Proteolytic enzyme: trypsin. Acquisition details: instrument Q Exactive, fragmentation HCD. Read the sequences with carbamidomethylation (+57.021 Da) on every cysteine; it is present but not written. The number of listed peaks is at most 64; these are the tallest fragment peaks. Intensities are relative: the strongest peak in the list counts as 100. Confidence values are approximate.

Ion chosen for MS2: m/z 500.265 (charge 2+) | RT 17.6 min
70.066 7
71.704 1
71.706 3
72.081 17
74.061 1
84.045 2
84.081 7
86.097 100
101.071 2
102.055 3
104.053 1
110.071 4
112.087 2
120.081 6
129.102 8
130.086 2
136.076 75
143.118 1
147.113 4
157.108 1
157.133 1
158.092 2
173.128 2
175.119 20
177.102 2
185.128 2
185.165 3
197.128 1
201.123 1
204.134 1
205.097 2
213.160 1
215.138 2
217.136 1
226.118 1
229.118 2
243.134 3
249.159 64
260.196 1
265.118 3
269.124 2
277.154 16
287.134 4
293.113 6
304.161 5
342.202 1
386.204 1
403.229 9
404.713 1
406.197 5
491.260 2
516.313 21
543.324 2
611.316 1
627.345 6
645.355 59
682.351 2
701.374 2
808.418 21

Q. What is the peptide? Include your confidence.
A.
* GFIAYTTAR: good, 85%

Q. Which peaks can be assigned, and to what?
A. 86.097 is Imm-L/I, 136.076 is Imm-Y, 175.119 is y1, 120.081 is Imm-F, 177.102 is a2, 682.351 is y6, 112.087 is Imm-R-NH3, 158.092 is y1-NH3, 491.260 is precursor-H2O++, 205.097 is b2, 74.061 is Imm-T, 611.316 is y5, 157.108 is y1-H2O

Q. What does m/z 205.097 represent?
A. It is b2 at m/z 205.097: the first 2 residues (GF), charge 1+.

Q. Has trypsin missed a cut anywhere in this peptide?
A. It has none.